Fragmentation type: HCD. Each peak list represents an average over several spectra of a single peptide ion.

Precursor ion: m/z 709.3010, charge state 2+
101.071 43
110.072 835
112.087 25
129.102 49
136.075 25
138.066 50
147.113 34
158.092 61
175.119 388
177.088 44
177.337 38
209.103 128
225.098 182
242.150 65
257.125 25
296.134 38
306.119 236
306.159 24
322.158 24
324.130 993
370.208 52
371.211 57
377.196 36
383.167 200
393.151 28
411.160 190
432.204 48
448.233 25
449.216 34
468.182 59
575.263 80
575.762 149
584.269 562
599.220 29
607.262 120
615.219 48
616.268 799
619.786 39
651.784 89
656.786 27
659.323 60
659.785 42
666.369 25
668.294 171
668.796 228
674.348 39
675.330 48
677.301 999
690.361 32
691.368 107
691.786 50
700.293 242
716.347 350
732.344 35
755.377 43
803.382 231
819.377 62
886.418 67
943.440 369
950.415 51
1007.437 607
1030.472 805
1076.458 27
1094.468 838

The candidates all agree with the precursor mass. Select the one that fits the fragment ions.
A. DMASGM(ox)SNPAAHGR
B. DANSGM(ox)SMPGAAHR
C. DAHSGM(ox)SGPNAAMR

The answer is DAHSGM(ox)SGPNAAMR, option C. Matched b and y ions stand at 2 for A, 4 for B and 16 for C.

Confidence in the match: 99%
Identified fragments: 677.301: precursor-64(2+) | 324.130: b3 | 1094.468: y11 | 110.072: immonium H | 1030.472: y11-64 | 616.268: y12(2+) | 1007.437: y10 | 584.269: y12-64(2+) | 175.119: y1 | 943.440: y10-64 | 716.347: y7 | 700.293: precursor-18(2+) | 306.119: b3-18 | 803.382: y8 | 383.167: a4 | 411.160: b4 | 225.098: internal HS | 209.103: internal AH | 607.262: y12-18(2+) | 651.784: y13(2+) | 886.418: y9-64 | 158.092: y1-17 | 659.323: y6 | 468.182: b5 | 950.415: y9 | 615.219: b6 | 619.786: y13-64(2+) | 296.134: a3 | 377.196: y3 | 393.151: b4-18 | 1076.458: y11-18 | 448.233: y4 | 112.087: immonium R-17 | 257.125: internal NAA | 306.159: y2